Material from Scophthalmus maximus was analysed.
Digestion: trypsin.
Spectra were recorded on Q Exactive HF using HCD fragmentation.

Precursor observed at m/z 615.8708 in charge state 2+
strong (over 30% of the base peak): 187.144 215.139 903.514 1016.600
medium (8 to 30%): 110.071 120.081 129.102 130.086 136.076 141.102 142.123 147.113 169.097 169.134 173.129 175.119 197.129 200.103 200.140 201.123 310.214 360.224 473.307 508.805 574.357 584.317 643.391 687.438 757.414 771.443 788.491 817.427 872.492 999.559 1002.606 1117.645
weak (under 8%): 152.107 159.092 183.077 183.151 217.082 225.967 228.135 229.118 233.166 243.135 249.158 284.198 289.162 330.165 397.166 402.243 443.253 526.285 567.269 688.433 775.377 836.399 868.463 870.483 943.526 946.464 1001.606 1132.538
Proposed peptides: {"ITLN(deam)TLTLNVK": "99%"}
Modified residues: deamidation on N4 | Formula: C55H99N13O18 | Mass error: +3.2 ppm | Share of listed intensity explained: 61% | Backbone bonds with an ion: 9 of 10 | Species: Scophthalmus maximus | Residues whose order the peaks leave open: N9-V10
Peak annotations: 903.514 y8, 187.144 a2, 1016.600 y9, 215.139 b2, 197.129 b2-H2O, 687.438 y6, 129.102 y1-H2O, 1117.645 y10, 147.113 y1, 200.140 int(LN-CO), 788.491 y7, 310.214 b3-H2O, 574.357 y5, 473.307 y4, 130.086 y1-NH3, 508.805 y9(2+), 201.123 int(LN(deam)-CO), 360.224 y3, 228.135 int(LN), 217.082 int(N(deam)T), 229.118 int(LN(deam)), 330.165 int(TLN(deam)), 526.285 b5-H2O, 443.253 b4